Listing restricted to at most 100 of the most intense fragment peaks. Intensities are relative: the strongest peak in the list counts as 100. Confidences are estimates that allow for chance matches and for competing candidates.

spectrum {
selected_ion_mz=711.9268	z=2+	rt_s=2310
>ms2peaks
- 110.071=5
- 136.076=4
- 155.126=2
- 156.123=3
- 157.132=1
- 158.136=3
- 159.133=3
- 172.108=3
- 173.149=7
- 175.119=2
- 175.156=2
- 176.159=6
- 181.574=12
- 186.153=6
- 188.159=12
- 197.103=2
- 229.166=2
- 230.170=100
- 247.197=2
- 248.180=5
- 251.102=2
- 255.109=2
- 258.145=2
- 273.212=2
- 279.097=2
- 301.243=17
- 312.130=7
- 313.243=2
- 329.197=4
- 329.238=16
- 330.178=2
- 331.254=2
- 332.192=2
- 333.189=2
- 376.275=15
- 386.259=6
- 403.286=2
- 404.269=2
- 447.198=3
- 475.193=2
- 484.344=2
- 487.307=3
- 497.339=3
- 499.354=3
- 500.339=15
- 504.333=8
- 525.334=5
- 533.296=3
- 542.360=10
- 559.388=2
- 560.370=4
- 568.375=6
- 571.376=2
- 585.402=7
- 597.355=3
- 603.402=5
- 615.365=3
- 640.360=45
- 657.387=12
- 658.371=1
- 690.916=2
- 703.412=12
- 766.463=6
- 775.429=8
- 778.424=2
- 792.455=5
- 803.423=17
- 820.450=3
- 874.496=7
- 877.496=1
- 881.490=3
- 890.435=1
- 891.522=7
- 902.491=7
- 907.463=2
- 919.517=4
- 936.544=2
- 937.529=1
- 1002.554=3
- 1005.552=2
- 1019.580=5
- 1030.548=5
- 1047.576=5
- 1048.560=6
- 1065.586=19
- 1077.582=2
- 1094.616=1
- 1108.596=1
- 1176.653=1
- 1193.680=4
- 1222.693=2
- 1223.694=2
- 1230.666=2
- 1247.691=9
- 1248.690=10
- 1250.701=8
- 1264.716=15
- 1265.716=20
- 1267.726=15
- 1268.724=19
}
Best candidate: (tmt)-VGRDYVQK(tmt), 0.99
Molecular formula: C58[13C]8H109N15[15N]2O17 | Precursor error: -0.4 ppm | Matched intensity: 50% | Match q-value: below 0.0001 | Residues whose order the peaks leave open: none
Peak identities:
376.275: y1
504.333: y2
603.402: y3
766.463: y4
881.490: y5
1094.616: y7
329.238: b1
386.259: b2
542.360: b3
657.387: b4
329.197: b4^2
820.450: b5
919.517: b6
1047.576: b7
487.307: y2-NH3
1019.580: y6-H2O
1077.582: y7-NH3
525.334: b3-NH3
640.360: b4-NH3
803.423: b5-NH3
902.491: b6-NH3
1030.548: b7-NH3
301.243: a1
792.455: a5
891.522: a6
703.412: parent-NH3^2
136.076: immonium Y
230.170: tag ion

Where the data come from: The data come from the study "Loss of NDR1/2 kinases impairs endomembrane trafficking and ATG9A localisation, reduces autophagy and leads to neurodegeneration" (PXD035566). Taxon: Mus musculus. Hippocampus lysis, trypsin digestion, TMT 10-plex labelling, pooling, C18 cleanup, sequential TiO2/Fe-NTA phosphoenrichment (flow-through for total proteome), high-pH reversed-phase fractionation; DDA on Orbitrap Eclipse with HCD MS2 or SPS MS3. Digestion: trypsin. Spectra from Orbitrap Eclipse, fragmentation method HCD.